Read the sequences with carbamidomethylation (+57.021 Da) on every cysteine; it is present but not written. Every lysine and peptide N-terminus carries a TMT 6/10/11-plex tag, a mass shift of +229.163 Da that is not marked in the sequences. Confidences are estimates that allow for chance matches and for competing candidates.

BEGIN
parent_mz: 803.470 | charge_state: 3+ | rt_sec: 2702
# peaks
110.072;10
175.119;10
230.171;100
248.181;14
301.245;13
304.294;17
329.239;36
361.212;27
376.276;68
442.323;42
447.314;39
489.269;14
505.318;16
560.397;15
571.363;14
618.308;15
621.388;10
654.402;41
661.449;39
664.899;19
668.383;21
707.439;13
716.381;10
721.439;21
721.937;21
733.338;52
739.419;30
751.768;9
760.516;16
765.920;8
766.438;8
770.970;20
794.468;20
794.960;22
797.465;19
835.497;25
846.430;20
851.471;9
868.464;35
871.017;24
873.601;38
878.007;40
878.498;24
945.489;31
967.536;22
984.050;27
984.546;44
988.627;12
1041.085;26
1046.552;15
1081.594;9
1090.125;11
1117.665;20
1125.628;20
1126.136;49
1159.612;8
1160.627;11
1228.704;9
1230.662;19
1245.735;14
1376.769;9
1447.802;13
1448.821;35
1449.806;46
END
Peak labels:
376.276	y1 +K
505.318	y2 +E
668.383	y3 +Y
739.419	y4 +A
868.464	y5 +E
967.536	y6 +V
878.007	y11²⁺
984.050	y13²⁺ +PD
329.239	b1 +V
442.323	b2 +L
654.402	b4 +PD
621.388	b7²⁺ +KET
664.899	b8²⁺ +S
721.439	b9²⁺ +L
770.970	b10²⁺ +V
835.497	b11²⁺ +E
871.017	b12²⁺ +A
361.212	y4-H2O²⁺
301.245	a1
797.465	precursor-H2O³⁺
230.171	intact tag
721.937	b9²⁺ isotope
984.546	y13²⁺ isotope
Suggested sequence: VLPDKETSLVEAYEK [99%]
Modifications: only the fixed ones
Formula: C101[13C]12H185N20[15N]3O33
Matched intensity: 48%
Backbone bonds with an ion: 11 of 14
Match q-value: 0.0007
Protein's organism: Rattus norvegicus
Neutral mass: 2407.388 Da
Peptide ends: one end was not made by the enzyme
Order taken from the database: P3-D4, K5-T7

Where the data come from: The biological material was derived from Rattus norvegicus. Experimental condition: material: adenohypophysis; multiplexed conditions: negative control and GnRH (gonadorelin) treated. Protein cleavage by trypsin. Mass spectrometer Q Exactive HF, fragmentation HCD.